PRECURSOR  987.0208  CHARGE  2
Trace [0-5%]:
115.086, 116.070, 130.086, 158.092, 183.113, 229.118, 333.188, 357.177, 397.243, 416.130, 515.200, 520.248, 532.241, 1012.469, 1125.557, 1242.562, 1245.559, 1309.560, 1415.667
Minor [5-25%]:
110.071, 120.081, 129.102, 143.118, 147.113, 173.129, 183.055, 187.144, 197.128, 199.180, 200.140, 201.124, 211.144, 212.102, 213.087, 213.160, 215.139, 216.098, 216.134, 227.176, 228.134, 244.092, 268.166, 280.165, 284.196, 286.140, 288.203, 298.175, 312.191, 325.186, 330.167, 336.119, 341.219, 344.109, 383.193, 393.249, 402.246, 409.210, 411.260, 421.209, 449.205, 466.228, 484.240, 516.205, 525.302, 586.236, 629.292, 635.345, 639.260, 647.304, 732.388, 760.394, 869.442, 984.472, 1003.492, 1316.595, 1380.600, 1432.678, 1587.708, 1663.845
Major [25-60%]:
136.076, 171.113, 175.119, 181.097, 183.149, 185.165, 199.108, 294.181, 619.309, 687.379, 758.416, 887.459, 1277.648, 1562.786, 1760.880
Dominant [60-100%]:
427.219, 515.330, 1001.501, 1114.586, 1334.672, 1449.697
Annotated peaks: 175.119 y1+, 288.203 y2+, 402.246 y3+, 515.330 y4+, 687.379 y6+, 758.416 y7+, 887.459 y8+, 1001.501 y9+, 1114.586 y10+, 1277.648 y11+, 1334.672 y12+, 1449.697 y13+, 1562.786 y14+, 1760.880 y16+, 213.160 b2+, 411.260 b4+, 158.092 y1-NH3+, 869.442 y8-H2O+, 984.472 y9-NH3+, 1432.678 y13-NH3+, 393.249 b4-H2O+, 185.165 a2+, 171.113 int. PT-CO, 181.097 int. PT-H2O, 183.149 int. LP-CO, 187.144 int. TL-CO, 197.128 int. TL-H2O, 199.108 int. PT, 200.140 int. IN-CO, 201.124 int. LD-CO, 211.144 int. LP, 215.139 int. TL, 216.098 int. NE-CO, 228.134 int. IN, 229.118 int. LD, 244.092 int. NE, 286.140 int. LDG, 294.181 int. LPT-H2O, 312.191 int. LPT, 330.167 int. TLD, 336.119 int. DGY, 341.219 int. LNL, 357.177 int. INE, 427.219 int. PTLD, 449.205 int. LDGY, 484.240 int. PTLDG, 647.304 int. PTLDGY, 136.076 immonium Y
Candidate: VLPTLDGYINEAGDLNLR [99%]
Elemental formula: C87H141N23O29
Precursor error: +0.2 ppm
Explained intensity: 76%
Bond coverage: 14 of 17
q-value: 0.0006
Residues whose order the peaks leave open: V1-L2, P3-T4, G13-D14

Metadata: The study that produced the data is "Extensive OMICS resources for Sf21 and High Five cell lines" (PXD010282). The study's record names Spodoptera frugiperda and Trichoplusia ni. The sample: strain: Sf21; material: cells; extract: tryptic peptides, high pH reversed-phase prefractionated; method: MaxQuant Andromeda peak list, HCD FTMS. Proteins were proteolysed with trypsin. Processing: isotope clusters collapsed and converted to charge 1; other peaks left as measured.